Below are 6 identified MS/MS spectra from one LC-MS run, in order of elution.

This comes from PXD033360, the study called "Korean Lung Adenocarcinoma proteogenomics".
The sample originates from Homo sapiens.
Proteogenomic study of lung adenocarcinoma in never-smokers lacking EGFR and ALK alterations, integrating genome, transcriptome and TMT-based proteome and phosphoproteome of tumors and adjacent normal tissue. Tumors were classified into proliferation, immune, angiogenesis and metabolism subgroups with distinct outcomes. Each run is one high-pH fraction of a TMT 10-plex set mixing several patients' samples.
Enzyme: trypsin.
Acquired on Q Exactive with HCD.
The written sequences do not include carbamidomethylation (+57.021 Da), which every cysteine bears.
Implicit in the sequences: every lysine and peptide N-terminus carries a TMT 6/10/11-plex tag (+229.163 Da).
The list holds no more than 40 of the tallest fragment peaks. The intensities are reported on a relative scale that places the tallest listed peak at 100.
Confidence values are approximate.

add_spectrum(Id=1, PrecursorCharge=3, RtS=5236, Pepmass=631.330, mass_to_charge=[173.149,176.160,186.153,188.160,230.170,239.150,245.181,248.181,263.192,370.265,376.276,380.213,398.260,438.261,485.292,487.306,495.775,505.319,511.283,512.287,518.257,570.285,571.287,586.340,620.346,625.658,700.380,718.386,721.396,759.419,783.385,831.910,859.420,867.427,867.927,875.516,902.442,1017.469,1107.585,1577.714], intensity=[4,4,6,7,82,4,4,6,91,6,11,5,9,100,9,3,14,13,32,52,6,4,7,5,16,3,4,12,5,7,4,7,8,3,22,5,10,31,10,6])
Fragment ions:
  376.28 y1
  505.32 y2
  620.35 y3
  875.52 y5
  438.26 y5++
  495.78 y6++
  783.39 y12++
  398.26 b2
  485.29 b3
  586.34 b4
  700.38 b5
  902.44 b7
  1017.47 b8
  487.31 y2-H2O
  759.42 y4-NH3
  380.21 y4-NH3++
  370.27 a2
  625.66 prec-NH3+++
  230.17 tag ion
Possible peptides: {"PASTNSDDVRDEK": "firm"}
Mods: only the fixed ones
Matched intensity: 53%
Backbone bonds with an ion: 10 of 12
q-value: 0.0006
From protein: Glucose-6-phosphate 1-dehydrogenase (G6PD, P11413)

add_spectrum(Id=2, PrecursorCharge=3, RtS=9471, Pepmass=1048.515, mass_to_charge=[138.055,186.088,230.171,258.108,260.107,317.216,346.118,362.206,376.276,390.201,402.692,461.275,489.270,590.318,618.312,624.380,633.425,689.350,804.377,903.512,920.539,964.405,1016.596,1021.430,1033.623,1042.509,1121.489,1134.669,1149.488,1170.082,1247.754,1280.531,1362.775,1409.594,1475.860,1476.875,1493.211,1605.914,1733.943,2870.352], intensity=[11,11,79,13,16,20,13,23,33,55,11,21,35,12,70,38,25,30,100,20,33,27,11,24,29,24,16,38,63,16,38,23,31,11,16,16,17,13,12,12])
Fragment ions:
  376.28 y1
  633.43 y3
  317.22 y3++
  920.54 y6
  1033.62 y7
  1134.67 y8
  1247.75 y9
  624.38 y9++
  1362.78 y10
  1475.86 y11
  1733.94 y13
  390.20 b1
  489.27 b2
  618.31 b3
  689.35 b4
  804.38 b5
  964.41 b6
  1021.43 b7
  1149.49 b8
  1280.53 b9
  903.51 y6-NH3
  1016.60 y7-NH3
  362.21 a1
  461.28 a2
  590.32 a3
  1121.49 a8
  186.09 internal GQ
  258.11 internal QE
  260.11 internal QM
  346.12 internal CGQ
  230.17 tag ion
  1476.88 y11 13C
Possible peptides: {"CVEADCGQMQEELDLTISAETRK as its M+2 isotope": "good", "CVEADCGQMQ[Deamidated]EELDLTISAETRK as its M+1 isotope": "speculative"}
Mods: only the fixed ones
Matched intensity: 90%
Backbone bonds with an ion: 18 of 22
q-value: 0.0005
From protein: Complement C5 (C5, P01031)

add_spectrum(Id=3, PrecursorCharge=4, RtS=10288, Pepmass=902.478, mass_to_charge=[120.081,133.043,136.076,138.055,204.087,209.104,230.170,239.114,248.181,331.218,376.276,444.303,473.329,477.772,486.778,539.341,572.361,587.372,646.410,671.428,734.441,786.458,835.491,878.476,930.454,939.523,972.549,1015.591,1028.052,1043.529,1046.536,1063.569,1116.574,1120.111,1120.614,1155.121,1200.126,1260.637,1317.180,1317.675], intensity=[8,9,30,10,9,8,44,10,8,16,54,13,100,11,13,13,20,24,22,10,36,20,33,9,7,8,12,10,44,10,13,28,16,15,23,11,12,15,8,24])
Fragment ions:
  376.28 y1
  473.33 y2
  587.37 y3
  734.44 y4
  835.49 y5
  972.55 y6
  486.78 y6++
  331.22 b1
  444.30 b2
  572.36 b3
  671.43 b4
  786.46 b5
  1116.57 b8
  878.48 b14++
  1028.05 b17++
  1063.57 b18++
  1120.11 b19++
  1200.13 b20++
  1317.18 b22++
  477.77 y6-H2O++
  209.10 internal AH
  239.11 internal HT
  120.08 imm(F)
  133.04 imm(C(cam))
  136.08 imm(Y)
  230.17 tag ion
  1120.61 b19++ 13C
  1317.68 b22++ 13C
Possible peptides: {"TIQVDNTDAEGRLILADALCYAHTFNPK as its M+2 isotope": "firm"}
Mods: only the fixed ones
Matched intensity: 83%
Backbone bonds with an ion: 17 of 27
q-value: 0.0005
From protein: Cytosol aminopeptidase (LAP3, P28838)

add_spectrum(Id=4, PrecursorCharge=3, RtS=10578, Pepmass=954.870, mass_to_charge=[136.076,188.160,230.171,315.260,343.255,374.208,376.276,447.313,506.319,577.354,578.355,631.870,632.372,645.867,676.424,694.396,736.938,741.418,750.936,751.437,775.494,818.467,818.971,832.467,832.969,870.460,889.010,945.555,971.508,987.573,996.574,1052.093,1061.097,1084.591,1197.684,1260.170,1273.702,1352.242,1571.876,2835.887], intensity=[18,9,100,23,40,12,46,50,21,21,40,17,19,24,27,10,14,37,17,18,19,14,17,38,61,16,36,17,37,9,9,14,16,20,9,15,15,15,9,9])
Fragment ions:
  376.28 y1
  447.31 y2
  578.36 y3
  741.42 y4
  870.46 y5
  971.51 y6
  1084.59 y7
  1197.68 y8
  343.26 b1
  506.32 b2
  577.35 b3
  676.42 b4
  775.49 b5
  645.87 b9++
  694.40 b10++
  750.94 b11++
  832.47 b12++
  889.01 b13++
  945.56 b14++
  1273.70 b9-NH3
  1052.09 b16-NH3++
  315.26 a1
  374.21 internal PIY
  136.08 imm(Y)
  230.17 tag ion
  751.44 b11++ 13C
  832.97 b12++ 13C
Possible peptides: {"LYAVVTREEPIYIITEYMAK as its M+2 isotope": "firm"}
Mods: only the fixed ones
Matched intensity: 82%
Backbone bonds with an ion: 16 of 19
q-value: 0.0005
From protein: Tyrosine-protein kinase Lyn (LYN, P07948)

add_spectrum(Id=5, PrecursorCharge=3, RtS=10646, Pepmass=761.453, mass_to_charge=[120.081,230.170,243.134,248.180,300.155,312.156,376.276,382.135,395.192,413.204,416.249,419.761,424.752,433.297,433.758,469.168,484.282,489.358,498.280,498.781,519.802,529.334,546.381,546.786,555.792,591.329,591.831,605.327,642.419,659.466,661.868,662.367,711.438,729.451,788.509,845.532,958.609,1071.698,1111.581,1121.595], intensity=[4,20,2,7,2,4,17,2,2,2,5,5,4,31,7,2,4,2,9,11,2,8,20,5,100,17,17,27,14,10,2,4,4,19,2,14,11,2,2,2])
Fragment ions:
  376.28 y1
  433.30 y2
  546.38 y3
  659.47 y4
  788.51 y5
  845.53 y6
  958.61 y7
  1071.70 y8
  416.25 b1
  529.33 b2
  642.42 b3
  729.45 b4
  433.76 b5++
  498.28 b6++
  555.79 b7++
  605.33 b8++
  661.87 b9++
  711.44 b4-H2O
  424.75 b5-H2O++
  546.79 b7-H2O++
  243.13 internal EL
  300.16 internal LGE
  382.14 internal HED
  469.17 internal SHED
  230.17 tag ion
  498.78 b6++ 13C
  662.37 b9++ 13C
Possible peptides: {"WILSHEDVILGELLGK as its M+2 isotope": "firm"}
Mods: only the fixed ones
Matched intensity: 83%
Backbone bonds with an ion: 15 of 15
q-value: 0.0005
From protein: Tyrosine-protein kinase Fer (FER, P16591)

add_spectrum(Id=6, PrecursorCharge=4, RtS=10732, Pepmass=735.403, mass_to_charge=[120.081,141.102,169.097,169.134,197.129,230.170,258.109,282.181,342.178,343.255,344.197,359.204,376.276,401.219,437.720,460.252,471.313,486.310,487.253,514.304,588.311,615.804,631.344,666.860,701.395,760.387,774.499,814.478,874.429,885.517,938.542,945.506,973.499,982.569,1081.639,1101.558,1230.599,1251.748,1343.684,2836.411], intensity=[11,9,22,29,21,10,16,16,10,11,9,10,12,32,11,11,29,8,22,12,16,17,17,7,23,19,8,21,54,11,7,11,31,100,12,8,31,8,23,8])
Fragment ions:
  359.20 y3
  460.25 y4
  588.31 y5
  701.40 y6
  814.48 y7
  885.52 y8
  982.57 y9
  1081.64 y10
  1251.75 y12
  343.26 b1
  471.31 b2
  631.34 b3
  760.39 b4
  874.43 b5
  973.50 b6
  1101.56 b7
  1230.60 b8
  1343.68 b9
  342.18 y3-NH3
  945.51 a6
  141.10 internal PA-CO
  169.10 internal PA
  169.13 internal PV-CO
  197.13 internal PV
  258.11 internal QE
  282.18 internal PAI
  344.20 internal PVF
  401.22 internal PVFG
  514.30 internal PVFGI
  120.08 imm(F)
  230.17 tag ion
Possible peptides: {"LQCENVQEIPVFGIVPAIIQTPSR as its M+1 isotope": "good"}
Mods: only the fixed ones
Matched intensity: 86%
Backbone bonds with an ion: 18 of 23
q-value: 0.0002
From protein: Disintegrin and metalloproteinase domain-containing protein 9 (ADAM9, Q13443)